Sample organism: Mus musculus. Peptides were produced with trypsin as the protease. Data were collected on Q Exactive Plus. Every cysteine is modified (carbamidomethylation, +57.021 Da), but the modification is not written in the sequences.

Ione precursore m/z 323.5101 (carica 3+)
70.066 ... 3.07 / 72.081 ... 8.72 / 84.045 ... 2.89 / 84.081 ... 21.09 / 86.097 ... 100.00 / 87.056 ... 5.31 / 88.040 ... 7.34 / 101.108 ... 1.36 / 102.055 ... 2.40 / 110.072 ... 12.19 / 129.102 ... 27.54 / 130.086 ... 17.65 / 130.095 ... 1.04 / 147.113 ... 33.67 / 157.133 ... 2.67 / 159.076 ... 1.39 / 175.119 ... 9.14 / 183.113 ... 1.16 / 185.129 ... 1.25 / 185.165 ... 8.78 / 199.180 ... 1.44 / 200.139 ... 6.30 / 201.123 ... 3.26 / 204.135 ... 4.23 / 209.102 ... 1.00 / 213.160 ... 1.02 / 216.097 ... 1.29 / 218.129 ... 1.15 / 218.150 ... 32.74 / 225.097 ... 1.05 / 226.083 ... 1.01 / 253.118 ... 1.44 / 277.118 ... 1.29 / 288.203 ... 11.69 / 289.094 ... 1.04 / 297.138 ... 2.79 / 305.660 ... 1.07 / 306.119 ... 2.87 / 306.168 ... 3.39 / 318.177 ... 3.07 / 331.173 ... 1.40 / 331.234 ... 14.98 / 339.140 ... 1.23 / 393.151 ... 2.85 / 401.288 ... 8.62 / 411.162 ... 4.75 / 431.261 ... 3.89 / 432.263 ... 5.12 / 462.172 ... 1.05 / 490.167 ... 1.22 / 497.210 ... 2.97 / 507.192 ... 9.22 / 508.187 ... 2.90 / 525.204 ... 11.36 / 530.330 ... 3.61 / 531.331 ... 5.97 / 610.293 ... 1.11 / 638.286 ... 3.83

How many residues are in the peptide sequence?
Peptide length = 9 residues.

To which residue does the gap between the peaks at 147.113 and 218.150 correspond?
Gap 71.037: alanine (A), residue mass 71.037.

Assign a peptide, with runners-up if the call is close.
* DAHSNLLAK 0.99

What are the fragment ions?
immonium L/I at 86.097 | y1+ at 147.113 | y2+ at 218.150 | y1-H2O+ at 129.102 | immonium K-NH3 at 84.081 | y1-NH3+ at 130.086 | y3+ at 331.234 | immonium H at 110.072 | b5+ at 525.204 | b5-H2O+ at 507.192 | a1+ at 88.040 | y2-H2O+ at 200.139 | immonium N at 87.056 | b4+ at 411.162 | b6+ at 638.286 | y2-NH3+ at 201.123 | a5+ at 497.210 | b3-H2O+ at 306.119 | b4-H2O+ at 393.151 | internal LA-CO at 157.133 | a2+ at 159.076 | immonium K at 101.108 | internal LA at 185.129 | internal HSN at 339.140 | a6+ at 610.293 | internal HS at 225.097 | internal AH at 209.102

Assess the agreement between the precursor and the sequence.
Using the theoretical m/z of 323.5102, one obtains an error of -0.2 ppm.

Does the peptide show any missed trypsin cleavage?
Count: 0.